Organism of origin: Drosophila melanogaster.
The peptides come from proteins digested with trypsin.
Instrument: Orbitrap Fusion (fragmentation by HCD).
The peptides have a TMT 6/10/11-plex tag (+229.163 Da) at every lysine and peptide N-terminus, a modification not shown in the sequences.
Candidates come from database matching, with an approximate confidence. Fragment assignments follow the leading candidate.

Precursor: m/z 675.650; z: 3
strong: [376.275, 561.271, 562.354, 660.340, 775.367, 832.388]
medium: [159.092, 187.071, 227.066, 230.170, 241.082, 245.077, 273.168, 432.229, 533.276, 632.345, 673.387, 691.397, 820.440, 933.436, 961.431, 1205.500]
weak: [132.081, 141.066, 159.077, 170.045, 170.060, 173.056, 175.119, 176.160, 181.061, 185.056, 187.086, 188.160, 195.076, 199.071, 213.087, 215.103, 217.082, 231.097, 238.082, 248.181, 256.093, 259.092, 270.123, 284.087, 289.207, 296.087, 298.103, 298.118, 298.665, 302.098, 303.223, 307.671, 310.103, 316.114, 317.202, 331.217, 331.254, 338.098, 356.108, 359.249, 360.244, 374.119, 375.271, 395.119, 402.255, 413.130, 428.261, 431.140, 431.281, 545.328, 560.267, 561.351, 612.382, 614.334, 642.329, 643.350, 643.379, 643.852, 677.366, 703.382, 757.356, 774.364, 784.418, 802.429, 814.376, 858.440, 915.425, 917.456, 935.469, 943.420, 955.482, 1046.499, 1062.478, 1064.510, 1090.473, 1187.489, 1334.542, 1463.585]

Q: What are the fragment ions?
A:
159.077	internal GE-CO
159.092	Imm-W
173.056	internal DG
187.071	internal GE
215.103	internal VD
217.082	internal DE-CO
227.066	internal DE-H2O
230.170	cleaved tag
231.097	internal EE-CO
241.082	internal EE-H2O
245.077	internal DE
259.092	internal EE
273.168	y2-NH3 2+
284.087	internal DGE-H2O
289.207	a1
298.103	internal GEE-H2O
302.098	internal DGE
316.114	internal GEE
317.202	b1
356.108	internal EED-H2O
359.249	y1-NH3
374.119	internal EED
376.275	y1
431.140	internal DGEE
432.229	b2
533.276	a3
545.328	y2-NH3
561.271	b3
562.354	y2
632.345	a4
642.329	b4-H2O
660.340	b4
673.387	y3-H2O
691.397	y3
757.356	b5-H2O
775.367	b5
802.429	y4-H2O
814.376	b6-H2O
820.440	y4
832.388	b6
917.456	y5-H2O
933.436	a7
935.469	y5
943.420	b7-H2O
961.431	b7
1046.499	y6-H2O
1062.478	a8
1064.510	y6
1090.473	b8
1187.489	b9-H2O
1205.500	b9
1334.542	b10
1463.585	b11

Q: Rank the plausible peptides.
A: SDEVDGEEDEEWK - 0.99

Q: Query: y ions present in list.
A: y1, y2, y3, y4, y5 and y6.